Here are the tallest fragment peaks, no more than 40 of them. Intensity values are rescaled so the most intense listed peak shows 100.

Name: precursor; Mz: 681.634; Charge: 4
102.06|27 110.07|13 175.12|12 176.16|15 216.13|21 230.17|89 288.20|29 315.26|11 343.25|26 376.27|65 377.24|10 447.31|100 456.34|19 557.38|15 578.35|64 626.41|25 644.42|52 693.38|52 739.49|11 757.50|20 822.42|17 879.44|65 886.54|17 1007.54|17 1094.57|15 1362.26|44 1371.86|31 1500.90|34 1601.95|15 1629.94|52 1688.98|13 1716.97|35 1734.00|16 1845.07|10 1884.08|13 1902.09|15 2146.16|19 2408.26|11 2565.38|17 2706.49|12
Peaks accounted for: y1 at 376.27; y2 at 447.31; y3 at 578.35; y4 at 693.38; y5 at 822.42; y6 at 879.44; b12 at 1845.07; b13 at 1902.09; b15 at 2146.16; b13-18 at 1884.08; parent^2 at 1362.26; Imm-E at 102.06; tag ion at 230.17
Putative IDs:
1) IITSIEQK(tmt)EESK(tmt)GEDMAK(tmt) (0.90)
Explained intensity: 51%; Backbone bonds with an ion: 6 of 17; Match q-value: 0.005; Measured neutral mass: 2722.507 Da

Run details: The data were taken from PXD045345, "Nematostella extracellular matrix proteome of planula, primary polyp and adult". Sample origin: Nematostella vectensis. Sample conditions: material: decellularized mesoglea (extracellular matrix). The protein sample was treated with trypsin for digestion. Run on Q Exactive.